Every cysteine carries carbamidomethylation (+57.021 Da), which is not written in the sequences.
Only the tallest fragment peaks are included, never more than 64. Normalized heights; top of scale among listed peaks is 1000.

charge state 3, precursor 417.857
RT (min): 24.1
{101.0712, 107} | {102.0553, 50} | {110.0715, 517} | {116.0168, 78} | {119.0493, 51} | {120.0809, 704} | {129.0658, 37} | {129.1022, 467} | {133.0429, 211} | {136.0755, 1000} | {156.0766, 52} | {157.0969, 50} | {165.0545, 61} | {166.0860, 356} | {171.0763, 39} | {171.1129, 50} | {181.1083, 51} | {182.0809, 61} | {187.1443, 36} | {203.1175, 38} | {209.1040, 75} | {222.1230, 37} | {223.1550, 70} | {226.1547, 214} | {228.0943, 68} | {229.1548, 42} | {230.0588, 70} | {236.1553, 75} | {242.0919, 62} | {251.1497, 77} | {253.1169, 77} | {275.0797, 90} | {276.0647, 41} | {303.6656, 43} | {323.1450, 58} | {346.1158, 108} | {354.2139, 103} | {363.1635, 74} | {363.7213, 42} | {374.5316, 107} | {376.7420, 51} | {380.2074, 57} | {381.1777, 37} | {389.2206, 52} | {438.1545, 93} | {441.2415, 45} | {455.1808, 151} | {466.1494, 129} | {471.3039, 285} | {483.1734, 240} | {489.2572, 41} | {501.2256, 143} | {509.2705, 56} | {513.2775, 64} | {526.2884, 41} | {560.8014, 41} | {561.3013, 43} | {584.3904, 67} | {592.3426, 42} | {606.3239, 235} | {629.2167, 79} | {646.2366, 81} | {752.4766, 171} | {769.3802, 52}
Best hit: CNAHYPKQSF
Estimated probability: 99%
Calculated monoisotopic mass: 1250.5502 Da
Matched intensity: 63%
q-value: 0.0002
Observed mass: 1250.549 Da
Peak labels:
ion	m/z
immonium Q	101.0712
immonium H	110.0715
immonium F	120.0809
a1	133.0429
immonium Y	136.0755
y1	166.0860
int(AH-CO)	181.1083
int(AH)	209.1040
int(PK)	226.1547
b4++	242.0919
y2	253.1169
b2	275.0797
y5++	303.6656
int(NAH)	323.1450
b3	346.1158
int(PKQ)	354.2139
y3-H2O	363.1635
y3	381.1777
int(PKQS)	441.2415
a4	455.1808
b4-NH3	466.1494
b4	483.1734
y4	509.2705
y5	606.3239
b5-NH3	629.2167
b5	646.2366
y6	769.3802

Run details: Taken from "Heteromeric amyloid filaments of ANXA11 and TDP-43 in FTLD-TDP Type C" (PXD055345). Sample species: Homo sapiens. Experimental condition: material: prefrontal cortex, sarkosyl-insoluble filament extract; clinical group: FTLD-TDP type C; extract: sarkosyl-insoluble, chymotrypsin digest; fraction: 2. Digested with chymotrypsin. Fragment spectra were generated by HCD and measured on Q Exactive Plus.